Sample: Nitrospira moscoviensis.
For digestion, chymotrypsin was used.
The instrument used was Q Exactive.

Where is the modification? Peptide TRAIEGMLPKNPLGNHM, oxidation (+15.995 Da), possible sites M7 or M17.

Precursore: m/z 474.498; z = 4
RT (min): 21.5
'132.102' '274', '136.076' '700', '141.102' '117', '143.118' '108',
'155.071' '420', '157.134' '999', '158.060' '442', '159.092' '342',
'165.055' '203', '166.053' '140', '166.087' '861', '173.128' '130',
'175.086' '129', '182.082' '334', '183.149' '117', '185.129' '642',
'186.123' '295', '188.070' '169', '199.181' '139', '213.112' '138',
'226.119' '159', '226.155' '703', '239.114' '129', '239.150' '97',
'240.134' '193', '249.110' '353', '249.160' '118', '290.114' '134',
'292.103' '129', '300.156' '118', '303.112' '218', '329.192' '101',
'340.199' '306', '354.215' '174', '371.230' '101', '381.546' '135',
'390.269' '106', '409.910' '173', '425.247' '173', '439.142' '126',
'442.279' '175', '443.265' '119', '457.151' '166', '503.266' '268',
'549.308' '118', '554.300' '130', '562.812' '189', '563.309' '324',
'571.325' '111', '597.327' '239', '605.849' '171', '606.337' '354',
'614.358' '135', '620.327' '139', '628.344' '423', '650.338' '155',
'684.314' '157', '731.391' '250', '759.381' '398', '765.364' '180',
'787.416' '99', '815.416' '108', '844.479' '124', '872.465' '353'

b11++ at 606.337, b7 at 759.381 and b8 at 872.465 can be explained by M17 but not by M7. The site is M17, and the peptide is written TRAIEGMLPKNPLGNHM[+15.9949].

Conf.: 99%
Peaks accounted for:
y1	166.053
y2	303.112
y6	684.314
b3	329.192
b4	442.279
b5	571.325
b6	628.344
b7	759.381
b8	872.465
b10++	549.308
b11++	606.337
y2-CH4SO	239.114
y4-NH3	457.151
b4-NH3	425.247
b5-NH3	554.300
b11-H2O++	597.327
b14-NH3++	731.391
int. IEG	300.156
int. PKN	340.199